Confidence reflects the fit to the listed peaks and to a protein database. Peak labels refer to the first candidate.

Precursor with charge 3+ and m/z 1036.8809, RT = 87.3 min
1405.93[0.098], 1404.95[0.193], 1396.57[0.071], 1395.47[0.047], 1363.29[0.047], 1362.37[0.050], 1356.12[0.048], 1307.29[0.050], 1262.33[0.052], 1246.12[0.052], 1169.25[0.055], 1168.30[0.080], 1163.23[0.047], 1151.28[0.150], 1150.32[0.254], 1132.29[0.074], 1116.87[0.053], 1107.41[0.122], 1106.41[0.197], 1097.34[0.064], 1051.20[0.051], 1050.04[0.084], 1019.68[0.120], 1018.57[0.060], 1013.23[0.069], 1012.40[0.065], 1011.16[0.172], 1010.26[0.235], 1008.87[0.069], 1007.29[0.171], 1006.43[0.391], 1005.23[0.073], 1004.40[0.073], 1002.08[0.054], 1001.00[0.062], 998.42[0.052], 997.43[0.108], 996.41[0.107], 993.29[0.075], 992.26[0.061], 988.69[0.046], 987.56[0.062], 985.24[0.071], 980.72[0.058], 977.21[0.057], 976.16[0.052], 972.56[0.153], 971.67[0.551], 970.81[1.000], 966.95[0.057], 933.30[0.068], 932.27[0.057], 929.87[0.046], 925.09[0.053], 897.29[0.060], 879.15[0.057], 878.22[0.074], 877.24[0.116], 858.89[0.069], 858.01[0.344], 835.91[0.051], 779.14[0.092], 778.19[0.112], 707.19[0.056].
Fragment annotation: y5 = 707.19, y6 = 778.19, y15++ = 858.01, y7 = 877.24, y7 isotope = 878.22, b9 = 897.29, y17++ = 970.81, y18-H2O++ = 997.43, y18++ = 1006.43, b10 = 1010.26, b10 isotope = 1011.16, y19++ = 1050.04, y20++ = 1106.41, b12-H2O = 1150.32, b12-H2O isotope = 1151.28, b12 = 1168.30, b12 isotope = 1169.25
ID: TALVSIQALLSAPEPDDPQDAVVAQQYLR
Reliability: 90%
Mods: none
Calculated monoisotopic mass: 3107.6139 Da
Error: +2.2 ppm
Backbone bonds with an ion: 8 of 28
Measured neutral mass: 3107.621 Da
Order not shown by the fragments: T1-L9, P13-E14, P15-V22, Q25-R29

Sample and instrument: The sample was digested using trypsin. MS2 fragmentation method: CID. Fragments were measured at unit resolution, so match them within 0.5 m/z.